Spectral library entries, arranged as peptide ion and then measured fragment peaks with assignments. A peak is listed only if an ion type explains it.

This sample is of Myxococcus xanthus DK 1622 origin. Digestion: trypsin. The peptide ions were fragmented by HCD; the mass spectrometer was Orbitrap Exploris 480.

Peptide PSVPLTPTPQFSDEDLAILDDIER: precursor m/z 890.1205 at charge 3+
[266.149]=30 (b3-H2O)
[284.161]=20 (b3)
[294.181]=8 (PLT-H2O internal)
[312.193]=15 (PLT internal)
[417.247]=15 (y3)
[466.301]=9 (a5)
[476.287]=12 (b5-H2O)
[494.296]=21 (b5)
[532.275]=20 (y4)
[577.336]=28 (b6-H2O)
[595.346]=52 (b6)
[647.298]=67 (y5)
[760.383]=100 (y6)
[775.430]=11 (b8-H2O)
[793.445]=29 (b8)
[873.467]=93 (y7)
[938.458]=33 (y16++)
[944.502]=78 (y8)
[1018.556]=12 (b10)
[1037.509]=10 (y18++)
[1057.589]=17 (y9)
[1088.020]=8 (y19++)
[1165.625]=10 (b11)
[1172.617]=15 (y10)
[1301.668]=10 (y11)
[1416.698]=12 (y12)
[1503.732]=15 (y13)
[1611.751]=26 (b15)
[1650.802]=10 (y14)
Estimated confidence: near certain

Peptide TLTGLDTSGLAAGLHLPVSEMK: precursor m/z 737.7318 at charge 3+
[254.150]=15 (LTG-H2O internal)
[272.162]=25 (LTG internal)
[278.154]=25 (y2)
[355.197]=18 (b4-H2O)
[690.347]=64 (y6)
[711.882]=20 (y14++)
[731.721]=33 (precursor-H2O+++)
[755.409]=30 (y15++)
[803.431]=16 (y7)
[805.934]=27 (y16++)
[806.433]=39 (y16++ 13C)
[863.446]=75 (y17++)
[919.992]=18 (y18++)
[939.497]=21 (y19-H2O++)
[940.499]=34 (y8)
[948.492]=51 (y19++)
[999.024]=100 (y20++)
[1110.593]=25 (y10)
[1181.627]=19 (y11)
[1252.680]=26 (y12)
Estimated confidence: very likely

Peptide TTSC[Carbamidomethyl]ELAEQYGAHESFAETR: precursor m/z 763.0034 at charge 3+
[272.125]=21 (b3-H2O)
[276.166]=31 (y2)
[290.080]=11 (C[Carbamidomethyl]E internal)
[377.112]=22 (SC[Carbamidomethyl]E internal)
[403.162]=11 (C[Carbamidomethyl]EL internal)
[488.724]=10 (y8++)
[552.759]=14 (y10++)
[634.292]=19 (y11++)
[689.804]=13 (y12-NH3++)
[690.300]=17 (y12-NH3++ 13C)
[698.316]=18 (y12++)
[710.346]=20 (y6)
[753.833]=14 (y13-H2O++)
[754.332]=19 (y13-NH3++)
[798.357]=100 (y14++)
[839.389]=21 (y7)
[854.900]=73 (y15++)
[910.412]=15 (y16-H2O++)
[919.420]=61 (y16++)
[976.448]=21 (y8)
[999.438]=36 (y17++)
[1033.953]=13 (y18-H2O++)
[1034.440]=14 (y18-NH3++)
[1042.957]=86 (y18++)
[1104.510]=34 (y10)
[1267.565]=23 (y11)
Estimated confidence: near certain

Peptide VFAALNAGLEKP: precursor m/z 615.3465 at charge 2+
[258.144]=7 (EK internal)
[290.149]=14 (FAA internal)
[318.181]=46 (b3)
[373.211]=7 (y3)
[389.218]=16 (b4)
[403.234]=7 (FAAL internal)
[543.315]=13 (y5)
[728.393]=34 (y7)
[841.477]=34 (y8)
[912.514]=44 (y9)
[983.551]=100 (y10)
[1130.616]=13 (y11)
Estimated confidence: near certain